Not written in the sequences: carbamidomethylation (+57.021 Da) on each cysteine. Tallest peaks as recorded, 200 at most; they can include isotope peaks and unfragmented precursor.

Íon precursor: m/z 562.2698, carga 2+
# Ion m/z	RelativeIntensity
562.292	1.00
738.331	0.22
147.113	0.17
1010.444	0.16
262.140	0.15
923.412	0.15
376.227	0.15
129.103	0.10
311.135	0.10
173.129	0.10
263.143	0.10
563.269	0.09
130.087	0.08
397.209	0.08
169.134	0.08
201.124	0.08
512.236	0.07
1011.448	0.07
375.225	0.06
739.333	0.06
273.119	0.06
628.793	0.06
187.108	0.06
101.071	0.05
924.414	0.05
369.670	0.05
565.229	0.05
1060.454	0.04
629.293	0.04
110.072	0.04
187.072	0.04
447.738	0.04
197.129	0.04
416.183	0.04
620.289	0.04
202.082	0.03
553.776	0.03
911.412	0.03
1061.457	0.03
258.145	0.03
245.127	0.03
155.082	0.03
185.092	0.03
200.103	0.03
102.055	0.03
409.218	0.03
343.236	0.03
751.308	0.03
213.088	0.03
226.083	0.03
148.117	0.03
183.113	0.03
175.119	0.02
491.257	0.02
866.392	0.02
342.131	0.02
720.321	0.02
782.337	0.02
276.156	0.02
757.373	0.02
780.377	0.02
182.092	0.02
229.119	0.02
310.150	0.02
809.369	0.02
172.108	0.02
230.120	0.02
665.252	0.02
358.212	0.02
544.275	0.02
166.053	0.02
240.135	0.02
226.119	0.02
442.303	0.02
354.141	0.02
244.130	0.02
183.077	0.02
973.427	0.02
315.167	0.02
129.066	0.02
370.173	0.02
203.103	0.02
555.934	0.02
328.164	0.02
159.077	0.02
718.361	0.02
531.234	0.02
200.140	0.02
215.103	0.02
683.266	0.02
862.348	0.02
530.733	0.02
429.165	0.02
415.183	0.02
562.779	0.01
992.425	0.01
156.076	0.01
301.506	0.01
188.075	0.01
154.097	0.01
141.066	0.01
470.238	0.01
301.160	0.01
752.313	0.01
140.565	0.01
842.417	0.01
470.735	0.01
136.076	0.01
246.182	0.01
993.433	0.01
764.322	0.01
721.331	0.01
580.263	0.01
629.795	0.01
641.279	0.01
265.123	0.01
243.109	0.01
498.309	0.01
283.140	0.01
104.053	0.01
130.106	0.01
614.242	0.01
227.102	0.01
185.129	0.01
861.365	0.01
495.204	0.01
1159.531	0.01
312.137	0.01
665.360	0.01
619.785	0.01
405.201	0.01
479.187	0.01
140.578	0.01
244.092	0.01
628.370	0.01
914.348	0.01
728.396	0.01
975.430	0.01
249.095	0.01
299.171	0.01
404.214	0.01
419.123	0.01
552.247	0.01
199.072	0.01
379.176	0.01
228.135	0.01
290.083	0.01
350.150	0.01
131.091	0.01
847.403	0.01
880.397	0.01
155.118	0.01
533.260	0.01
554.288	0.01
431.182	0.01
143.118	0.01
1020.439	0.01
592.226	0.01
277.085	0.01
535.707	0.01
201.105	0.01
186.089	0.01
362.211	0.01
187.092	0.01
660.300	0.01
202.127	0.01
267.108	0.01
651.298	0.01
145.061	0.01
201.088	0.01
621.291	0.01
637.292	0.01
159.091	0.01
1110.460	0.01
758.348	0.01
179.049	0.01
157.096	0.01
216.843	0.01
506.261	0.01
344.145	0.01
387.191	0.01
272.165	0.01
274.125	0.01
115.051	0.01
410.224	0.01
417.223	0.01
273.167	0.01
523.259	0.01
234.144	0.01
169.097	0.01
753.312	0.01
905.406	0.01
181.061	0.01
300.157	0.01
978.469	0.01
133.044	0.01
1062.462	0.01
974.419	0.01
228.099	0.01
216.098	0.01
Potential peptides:
1. ISGGAPEDSYK [90%]
Modified residues: none
Chemical formula: C48H74N12O19
Mass error: +5.1 ppm
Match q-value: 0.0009
Precursor neutral mass: 1122.525 Da
Annotation:
immonium E 102.055
y_1-H2O 129.103
y_1-NH3 130.087
y_1-H2O 13C 130.106
y_1-NH3 13C 131.091
immonium Y 136.076
y_1 147.113
y_1 13C 148.117
a_2 173.129
b_2-H2O 183.113
internal GGA 186.089
b_2 201.124
internal SGG 202.082
b_2 13C 202.127
internal GAP 226.119
b_3-H2O 240.135
b_3 258.145
internal SGGA 273.119
internal SGGA 13C 274.125
internal GGAP 283.140
b_4 315.167
internal PED 342.131
y_6++ 369.670
y_6++ 13C 370.173
y_3 397.209
internal PEDS 429.165
y_4-NH3 495.204
y_4 512.236
internal PEDSY 592.226
y_5 641.279
y_6-H2O 720.321
y_6-H2O 13C 721.331
y_6 738.331
y_6 13C 739.333
y_7 809.369
y_8 866.392
y_9-H2O 905.406
y_9 923.412
y_9 13C 924.414
y_10-H2O 992.425
y_10-H2O 13C 993.433
y_10 1010.444
y_10 13C 1011.448

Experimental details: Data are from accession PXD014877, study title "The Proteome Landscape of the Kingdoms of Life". Recorded for this sample: organism: Gallus gallus; fraction: high-pH fraction 7. enzyme=trypsin. Instrument and fragmentation method: Q Exactive, HCD.